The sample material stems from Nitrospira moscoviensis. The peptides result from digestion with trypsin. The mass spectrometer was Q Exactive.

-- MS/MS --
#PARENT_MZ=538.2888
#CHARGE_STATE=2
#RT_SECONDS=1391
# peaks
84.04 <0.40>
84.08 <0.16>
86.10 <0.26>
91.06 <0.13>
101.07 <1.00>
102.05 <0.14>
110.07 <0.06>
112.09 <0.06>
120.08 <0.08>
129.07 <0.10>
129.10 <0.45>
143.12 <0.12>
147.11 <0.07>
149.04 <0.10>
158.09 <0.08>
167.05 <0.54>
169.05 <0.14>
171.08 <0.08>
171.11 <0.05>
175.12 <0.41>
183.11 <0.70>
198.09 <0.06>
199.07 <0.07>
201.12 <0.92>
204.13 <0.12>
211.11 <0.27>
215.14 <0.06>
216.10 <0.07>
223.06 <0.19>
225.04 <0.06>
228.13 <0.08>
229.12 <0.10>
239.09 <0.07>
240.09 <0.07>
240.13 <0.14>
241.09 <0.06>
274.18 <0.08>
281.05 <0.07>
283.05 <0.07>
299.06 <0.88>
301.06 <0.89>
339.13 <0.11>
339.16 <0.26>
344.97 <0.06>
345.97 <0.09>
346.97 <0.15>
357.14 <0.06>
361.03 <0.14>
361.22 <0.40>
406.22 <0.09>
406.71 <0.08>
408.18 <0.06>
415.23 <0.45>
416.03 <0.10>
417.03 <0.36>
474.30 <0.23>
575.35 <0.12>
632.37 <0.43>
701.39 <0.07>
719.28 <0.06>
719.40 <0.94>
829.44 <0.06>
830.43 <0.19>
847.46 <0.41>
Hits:
- EVQSGTLSVR	confident
PTMs: none; Formula: C44H78N14O17; Mass error: -3.6 ppm; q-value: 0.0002; Species: Nitrospira moscoviensis; Measured neutral mass: 1074.563 Da; Order not shown by the fragments: E1-V2
Annotated peaks: 84.04 immonium E-H2O; 86.10 immonium L/I; 101.07 immonium Q; 102.05 a1; 112.09 immonium R-NH3; 158.09 y1-NH3; 175.12 y1; 198.09 QS-H2O internal; 201.12 a2; 211.11 b2-H2O; 215.14 TL internal; 216.10 QS internal; 228.13 VQ internal; 229.12 b2; 274.18 y2; 339.16 b3-H2O; 361.22 y3; 415.23 y8-H2O^2; 474.30 y4; 575.35 y5; 632.37 y6; 701.39 y7-H2O; 719.40 y7; 829.44 y8-H2O; 830.43 y8-NH3; 847.46 y8